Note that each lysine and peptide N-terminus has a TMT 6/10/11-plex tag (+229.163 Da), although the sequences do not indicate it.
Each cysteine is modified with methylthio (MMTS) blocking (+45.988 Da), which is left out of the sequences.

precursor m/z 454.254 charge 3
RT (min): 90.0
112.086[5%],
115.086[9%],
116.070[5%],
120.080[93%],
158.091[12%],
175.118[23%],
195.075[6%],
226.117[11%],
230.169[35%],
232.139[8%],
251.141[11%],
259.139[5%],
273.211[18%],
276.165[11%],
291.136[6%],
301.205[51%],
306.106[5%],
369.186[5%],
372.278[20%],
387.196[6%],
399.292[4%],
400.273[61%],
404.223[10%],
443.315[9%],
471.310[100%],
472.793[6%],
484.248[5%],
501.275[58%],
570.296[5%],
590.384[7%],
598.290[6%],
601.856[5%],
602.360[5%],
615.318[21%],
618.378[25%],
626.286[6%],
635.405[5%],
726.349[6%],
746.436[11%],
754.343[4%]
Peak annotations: 175.118 is y1, 276.165 is y2, 404.223 is y3, 501.275 is y4, 251.141 is y4^2+, 615.318 is y5, 301.205 is b1, 400.273 is b2, 471.310 is b3, 618.378 is b4, 746.436 is b5, 158.091 is y1-NH3, 259.139 is y2-NH3, 387.196 is y3-NH3, 484.248 is y4-NH3, 598.290 is y5-NH3, 726.349 is y6-NH3, 273.211 is a1, 372.278 is a2, 443.315 is a3, 590.384 is a4, 226.117 is internal-PQ, 112.086 is R-NH3 immonium, 120.080 is F immonium, 230.169 is whole tag
Putative peptide: AVAFQNPQTR
Confidence: firm
Mods: only the fixed ones
Formula: C57[13C]4H98N17[15N]O17
Monoisotopic mass: 1359.7462 Da
Explained intensity: 88%
Cleavages seen: 9 of 9
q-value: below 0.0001
From protein: Cytochrome b-c1 complex subunit 2, mitochondrial (Uqcrc2, P32551)
Position in protein: 162-171
Observed mass: 1359.740 Da
Order not fixed by the main ion series: none

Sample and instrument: The study covers Mus musculus and Rattus norvegicus. The sample was digested using trypsin. Note that the instrument was Q Exactive HF.